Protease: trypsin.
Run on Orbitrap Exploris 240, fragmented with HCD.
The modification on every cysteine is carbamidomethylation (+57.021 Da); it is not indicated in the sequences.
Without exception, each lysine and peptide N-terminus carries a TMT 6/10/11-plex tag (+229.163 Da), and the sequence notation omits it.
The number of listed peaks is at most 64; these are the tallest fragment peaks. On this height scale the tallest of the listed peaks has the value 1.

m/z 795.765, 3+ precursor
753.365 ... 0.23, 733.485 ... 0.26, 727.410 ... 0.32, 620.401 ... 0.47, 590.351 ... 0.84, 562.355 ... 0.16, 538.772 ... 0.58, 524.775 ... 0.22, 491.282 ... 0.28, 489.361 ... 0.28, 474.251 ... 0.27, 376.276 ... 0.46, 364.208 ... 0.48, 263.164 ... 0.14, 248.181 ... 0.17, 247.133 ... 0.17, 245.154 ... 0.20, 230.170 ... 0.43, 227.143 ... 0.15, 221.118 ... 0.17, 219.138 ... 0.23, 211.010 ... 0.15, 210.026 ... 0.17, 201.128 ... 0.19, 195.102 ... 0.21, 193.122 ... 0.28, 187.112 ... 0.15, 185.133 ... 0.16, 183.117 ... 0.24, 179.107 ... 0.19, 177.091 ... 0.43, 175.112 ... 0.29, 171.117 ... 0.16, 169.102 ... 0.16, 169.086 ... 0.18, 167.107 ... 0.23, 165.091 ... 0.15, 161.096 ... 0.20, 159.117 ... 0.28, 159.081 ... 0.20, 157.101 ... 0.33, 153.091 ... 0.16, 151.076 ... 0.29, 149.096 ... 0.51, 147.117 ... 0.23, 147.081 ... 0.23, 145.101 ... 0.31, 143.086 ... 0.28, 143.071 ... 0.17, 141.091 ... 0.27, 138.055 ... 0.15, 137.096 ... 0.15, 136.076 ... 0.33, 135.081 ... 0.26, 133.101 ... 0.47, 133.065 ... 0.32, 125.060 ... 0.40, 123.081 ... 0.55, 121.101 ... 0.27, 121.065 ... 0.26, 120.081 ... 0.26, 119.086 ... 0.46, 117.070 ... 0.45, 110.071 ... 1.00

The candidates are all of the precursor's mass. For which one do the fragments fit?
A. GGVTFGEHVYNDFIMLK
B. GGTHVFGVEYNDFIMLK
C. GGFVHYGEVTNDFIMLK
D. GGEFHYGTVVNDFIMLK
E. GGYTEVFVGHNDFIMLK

C, that is, GGFVHYGEVTNDFIMLK. Match counts for b and y ions: 5 for A, 5 for B, 11 for C, 5 for D and 5 for E.

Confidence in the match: 99%
Labelled peaks: 110.071 = Imm-H | 120.081 = Imm-F | 136.076 = Imm-Y | 230.170 = intact tag | 364.208 = b5++ | 376.276 = y1 | 474.251 = b7++ | 489.361 = y2 | 491.282 = b3 | 538.772 = b8++ | 562.355 = a4 | 590.351 = b4 | 620.401 = y3 | 727.410 = b5 | 733.485 = y4 | 753.365 = b12++